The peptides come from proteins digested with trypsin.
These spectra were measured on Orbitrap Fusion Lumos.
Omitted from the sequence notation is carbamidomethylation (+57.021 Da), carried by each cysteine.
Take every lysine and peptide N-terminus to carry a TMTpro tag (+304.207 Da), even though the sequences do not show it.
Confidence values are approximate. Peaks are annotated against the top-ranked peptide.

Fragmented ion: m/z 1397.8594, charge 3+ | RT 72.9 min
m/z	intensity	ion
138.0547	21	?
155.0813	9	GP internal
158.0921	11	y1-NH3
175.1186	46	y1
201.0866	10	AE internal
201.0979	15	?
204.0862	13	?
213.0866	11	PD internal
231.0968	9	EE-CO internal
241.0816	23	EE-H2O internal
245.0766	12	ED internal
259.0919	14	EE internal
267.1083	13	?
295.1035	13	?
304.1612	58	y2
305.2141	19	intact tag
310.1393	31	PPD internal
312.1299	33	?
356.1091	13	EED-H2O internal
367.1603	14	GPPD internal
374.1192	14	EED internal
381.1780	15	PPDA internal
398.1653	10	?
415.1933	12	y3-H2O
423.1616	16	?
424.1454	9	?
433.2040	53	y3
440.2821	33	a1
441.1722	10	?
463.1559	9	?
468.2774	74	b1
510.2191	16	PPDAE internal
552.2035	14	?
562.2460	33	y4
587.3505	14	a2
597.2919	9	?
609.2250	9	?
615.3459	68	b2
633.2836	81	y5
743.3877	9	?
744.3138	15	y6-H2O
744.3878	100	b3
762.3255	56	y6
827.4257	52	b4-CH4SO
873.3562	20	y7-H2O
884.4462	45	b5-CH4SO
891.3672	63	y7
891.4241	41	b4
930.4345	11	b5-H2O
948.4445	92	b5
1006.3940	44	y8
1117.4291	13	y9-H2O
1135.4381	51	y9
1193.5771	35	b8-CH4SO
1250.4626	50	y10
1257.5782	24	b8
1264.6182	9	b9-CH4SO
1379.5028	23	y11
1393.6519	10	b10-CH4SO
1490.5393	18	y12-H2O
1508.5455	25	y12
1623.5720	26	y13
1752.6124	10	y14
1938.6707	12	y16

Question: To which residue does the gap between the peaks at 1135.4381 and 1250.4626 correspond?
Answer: They sit 115.0245 apart, and that matches aspartate (D) (residue mass 115.0269).

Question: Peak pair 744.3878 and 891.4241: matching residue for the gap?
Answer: It works out to 147.0363, which fits methionine (M) with oxidation (residue mass 147.0354).

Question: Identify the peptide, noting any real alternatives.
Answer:
- YFEM(ox)GPPDAEEEEGS(ph)GQGEEDEEDEDEEAEEER	99%

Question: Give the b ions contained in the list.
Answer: b1, b2, b3, b4, b5 and b8.